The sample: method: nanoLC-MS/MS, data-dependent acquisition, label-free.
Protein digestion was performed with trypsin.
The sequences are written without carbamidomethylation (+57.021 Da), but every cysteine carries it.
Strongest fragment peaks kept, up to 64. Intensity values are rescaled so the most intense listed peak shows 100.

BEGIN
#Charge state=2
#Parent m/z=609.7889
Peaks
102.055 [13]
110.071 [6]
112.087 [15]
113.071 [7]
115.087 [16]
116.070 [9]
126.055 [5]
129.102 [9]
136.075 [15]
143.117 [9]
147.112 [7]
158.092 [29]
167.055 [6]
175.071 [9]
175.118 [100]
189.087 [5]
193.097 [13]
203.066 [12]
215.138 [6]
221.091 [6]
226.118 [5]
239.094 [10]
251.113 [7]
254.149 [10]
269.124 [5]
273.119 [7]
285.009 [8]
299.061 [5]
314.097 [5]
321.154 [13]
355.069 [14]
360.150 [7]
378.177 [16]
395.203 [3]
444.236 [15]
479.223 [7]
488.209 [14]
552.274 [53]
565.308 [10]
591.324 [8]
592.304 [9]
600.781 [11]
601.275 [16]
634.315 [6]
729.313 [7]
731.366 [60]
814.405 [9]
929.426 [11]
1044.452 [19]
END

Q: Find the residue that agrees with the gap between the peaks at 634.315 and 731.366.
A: The difference is 97.051, which corresponds to proline (P), residue mass 97.053.

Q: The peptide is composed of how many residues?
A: 11 amino acid residues.

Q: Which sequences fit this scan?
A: DSERPSGISDR (0.99)

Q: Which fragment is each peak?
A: 102.055 (immonium E), 112.087 (immonium R-NH3), 158.092 (y1-NH3), 175.071 (a2), 175.118 (y1), 203.066 (b2), 273.119 (y2-NH3), 314.097 (b3-H2O), 360.150 (y3-NH3), 444.236 (y8++), 488.209 (b4), 552.274 (y10++), 600.781 (parent-H2O++), 601.275 (parent-NH3++), 634.315 (y6), 729.313 (b7), 731.366 (y7), 929.426 (b9), 1044.452 (b10)

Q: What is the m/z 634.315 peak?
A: It is y6 at m/z 634.315: the last 6 residues (SGISDR), charge 1+.

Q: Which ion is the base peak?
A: m/z: 175.118 | Ion: y1 | Description: the last residue (R), charge 1+

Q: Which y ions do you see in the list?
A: y1, y6, y7, y8 and y10.